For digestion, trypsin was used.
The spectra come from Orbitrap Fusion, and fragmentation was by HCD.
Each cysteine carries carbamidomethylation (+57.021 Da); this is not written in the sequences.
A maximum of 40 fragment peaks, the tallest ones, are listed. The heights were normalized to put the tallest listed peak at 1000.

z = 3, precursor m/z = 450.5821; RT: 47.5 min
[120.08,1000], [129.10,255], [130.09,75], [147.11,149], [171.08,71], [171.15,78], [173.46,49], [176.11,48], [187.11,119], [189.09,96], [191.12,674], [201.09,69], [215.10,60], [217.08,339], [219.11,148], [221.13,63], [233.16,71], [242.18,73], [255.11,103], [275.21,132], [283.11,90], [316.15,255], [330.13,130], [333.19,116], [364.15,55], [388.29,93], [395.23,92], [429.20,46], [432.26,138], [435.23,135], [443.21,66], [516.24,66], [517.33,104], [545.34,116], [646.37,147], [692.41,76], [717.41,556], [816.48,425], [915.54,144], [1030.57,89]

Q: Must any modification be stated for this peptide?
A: No, nothing to report.

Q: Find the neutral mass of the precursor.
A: A neutral mass of 1348.724 Da follows from (m/z − 1.00728) × 3.

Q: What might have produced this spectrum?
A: {"AFTDVVAEELKK": 0.99}

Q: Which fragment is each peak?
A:
imm. F: 120.08
a2: 191.12
y6: 717.41
y7: 816.48
internal TD: 217.08
y1-H2O: 129.10
internal TDV: 316.15
y1: 147.11
b2: 219.11
y5: 646.37
y8: 915.54
y2: 275.21
internal AEE: 330.13
internal DV-CO: 187.11
y4: 517.33
internal TD-CO: 189.09
y3: 388.29
y9: 1030.57
y1-NH3: 130.09
internal LK: 242.18
internal AE: 201.09
b5-H2O: 516.24
internal AEEL: 443.21
internal DV: 215.10
internal FTD: 364.15
internal VAEE: 429.20

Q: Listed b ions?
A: b2.

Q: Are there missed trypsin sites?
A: n = 1; after K11.

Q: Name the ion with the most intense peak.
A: What appears at m/z 120.08 is imm. F, namely the immonium ion of phenylalanine.